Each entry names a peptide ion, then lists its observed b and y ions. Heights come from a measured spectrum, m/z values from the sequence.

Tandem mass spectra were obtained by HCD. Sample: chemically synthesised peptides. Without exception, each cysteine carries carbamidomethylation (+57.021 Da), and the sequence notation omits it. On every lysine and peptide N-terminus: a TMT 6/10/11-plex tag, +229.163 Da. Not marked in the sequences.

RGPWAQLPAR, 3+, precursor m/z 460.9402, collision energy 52
925.521=30[b6] 841.468=20[y7] 797.462=70[b5]
726.425=60[b4] 655.389=80[y6] 584.352=50[y5]
568.332=30[b8^2+] 463.264=170[b6^2+] 456.293=130[y4]
443.293=30[b2] 399.235=150[b5^2+] 386.271=100[b1]
363.716=180[b4^2+] 343.209=440[y3] 270.676=60[b3^2+]
246.156=140[y2] 222.150=60[b2^2+] 193.639=200[b1^2+]
175.119=999[y1] 172.108=60[y3^2+]

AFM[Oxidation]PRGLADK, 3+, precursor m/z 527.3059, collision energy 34
732.445=385[y5] 675.424=86[y4] 640.355=71[y9^2+]
602.821=528[b9^2+] 595.311=342[b3] 566.821=43[y8^2+]
562.340=642[y3] 545.307=57[b8^2+] 493.303=342[y7^2+]
491.303=557[y2] 453.247=71[b6^2+] 448.276=342[b2]
424.736=342[b5^2+] 376.276=999[y1] 338.216=29[y4^2+]
301.207=314[b1] 281.674=43[y3^2+]

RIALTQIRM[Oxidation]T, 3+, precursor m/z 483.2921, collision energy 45
912.583=160[b6] 784.524=100[b5] 683.477=50[b4]
570.393=100[b3] 513.337=210[b7^2+] 499.355=190[b2]
456.795=999[b6^2+] 392.766=310[b5^2+] 386.271=120[b1]
342.242=130[b4^2+] 285.700=170[b3^2+] 250.181=50[b2^2+]
212.105=30[y3^2+] 193.639=390[b1^2+] 120.066=90[y1]

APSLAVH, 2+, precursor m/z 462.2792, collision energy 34
768.482=300[b6] 669.413=749[b5] 623.351=10[y6]
598.376=320[b4] 485.292=80[b3] 326.182=30[y3]
301.207=180[b1] 255.145=130[y2] 156.077=999[y1]

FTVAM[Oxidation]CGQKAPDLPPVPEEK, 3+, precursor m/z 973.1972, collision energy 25
1137.672=500[y8] 1024.588=999[y7] 947.502=999[b13^2+]
890.960=999[b12^2+] 784.920=500[b10^2+] 512.797=500[y7^2+]

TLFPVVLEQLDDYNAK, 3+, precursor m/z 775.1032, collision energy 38
1437.742=10[y10] 1324.658=30[y9] 1256.745=30[b9]
1195.616=50[y8] 1128.687=150[b8] 1067.557=170[y7]
999.644=200[b7] 954.473=440[y6] 886.560=869[b6]
839.446=240[y5] 787.492=999[b5] 724.419=310[y4]
688.423=70[b4] 591.370=829[b3] 561.356=420[y3]
447.313=400[y2] 444.302=290[b2] 376.276=450[y1]
331.218=80[b1]

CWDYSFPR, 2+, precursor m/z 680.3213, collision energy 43
970.442=50[y7] 941.402=140[b5] 854.370=200[b4]
784.362=50[y6] 691.307=999[b3] 669.336=629[y5]
576.280=110[b2] 506.272=100[y4] 419.240=100[y3]
390.201=490[b1] 272.172=410[y2] 175.119=340[y1]